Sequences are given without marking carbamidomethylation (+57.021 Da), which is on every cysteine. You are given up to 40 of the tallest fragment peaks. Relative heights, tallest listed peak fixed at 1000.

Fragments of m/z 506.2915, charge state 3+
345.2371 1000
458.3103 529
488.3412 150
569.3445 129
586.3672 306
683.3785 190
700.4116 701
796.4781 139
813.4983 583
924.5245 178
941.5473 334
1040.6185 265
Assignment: DLTFVQLNQLIGR
Confidence: secure
Mods: none; Elemental formula: C68H113N19O20; Calculated monoisotopic mass: 1515.8409 Da; Mass error: +7.7 ppm; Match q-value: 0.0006; Stretches of unproven order: D1-F4, L10-R13
Fragment annotation: y4 = 458.3103, y5-NH3 = 569.3445, y5 = 586.3672, y6-NH3 = 683.3785, y6 = 700.4116, y7-NH3 = 796.4781, y7 = 813.4983, y8-NH3 = 924.5245, y8 = 941.5473, y9 = 1040.6185

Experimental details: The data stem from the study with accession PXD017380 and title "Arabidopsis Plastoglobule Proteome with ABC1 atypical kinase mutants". This sample is of Arabidopsis thaliana origin. Recorded for this sample: strain: Col-0; time: 2.5 weeks growth; medium: soil, 16 hour photoperiod. The protein sample was treated with trypsin for digestion. Instrument | Q Exactive.